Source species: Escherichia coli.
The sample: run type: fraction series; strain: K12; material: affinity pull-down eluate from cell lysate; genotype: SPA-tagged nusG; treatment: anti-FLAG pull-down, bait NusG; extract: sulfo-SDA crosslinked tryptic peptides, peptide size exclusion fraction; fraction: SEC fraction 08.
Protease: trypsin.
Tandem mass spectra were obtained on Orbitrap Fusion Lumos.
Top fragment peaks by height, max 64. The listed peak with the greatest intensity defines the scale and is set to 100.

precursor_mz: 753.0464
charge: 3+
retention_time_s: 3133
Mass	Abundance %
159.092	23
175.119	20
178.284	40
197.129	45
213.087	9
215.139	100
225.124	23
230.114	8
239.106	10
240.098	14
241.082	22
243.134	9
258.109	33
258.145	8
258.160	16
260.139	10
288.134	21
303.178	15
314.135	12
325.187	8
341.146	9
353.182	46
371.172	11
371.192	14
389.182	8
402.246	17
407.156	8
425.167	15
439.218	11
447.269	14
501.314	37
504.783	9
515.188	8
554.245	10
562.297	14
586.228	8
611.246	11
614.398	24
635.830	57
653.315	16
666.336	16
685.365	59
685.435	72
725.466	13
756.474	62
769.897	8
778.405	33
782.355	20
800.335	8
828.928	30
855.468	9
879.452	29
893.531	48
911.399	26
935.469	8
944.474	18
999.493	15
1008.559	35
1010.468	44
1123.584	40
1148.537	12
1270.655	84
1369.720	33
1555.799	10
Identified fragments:
175.119	y(1) +R
303.178	y(2) +Q
402.246	y(3) +V
501.314	y(4) +V
614.398	y(5) +I
685.435	y(6) +A
756.474	y(7) +A
893.531	y(8) +H
447.269	y(8)^2
1008.559	y(9) +D
504.783	y(9)^2
1123.584	y(10) +D
562.297	y(10)^2
1270.655	y(11) +F
635.830	y(11)^2
1369.720	y(12) +V
685.365	y(12)^2
1555.799	y(13) +W
778.405	y(13)^2
828.928	y(14)^2 +T
879.452	y(15)^2 +T
243.134	b(2) +EI
371.192	b(3) +Q
769.897	y(13)-NH3^2
935.469	y(16)-NH3^2
999.493	y(17)-NH3^2
225.124	b(2)-H2O
353.182	b(3)-H2O
215.139	a(2)
230.114	int QE-CO
240.098	int QE-H2O
258.109	int QE
260.139	int TW-CO
288.134	int TW
371.172	int TTW-H2O
389.182	int TTW
515.188	int FDDH
159.092	Imm-W
Likeliest peptide: EIQETTWVFDDHAAIVVQR (99%)
Molecular formula: C101H153N27O32 | Calculated monoisotopic mass: 2256.1175 Da | Error: -0.1 ppm | Bonds covered: 17 of 18 | Source protein: Chaperone modulatory protein CbpM (cbpM, P63265) | Protein's organism: Escherichia coli | Observed mass: 2256.117 Da | Order not shown by the fragments: E1-I2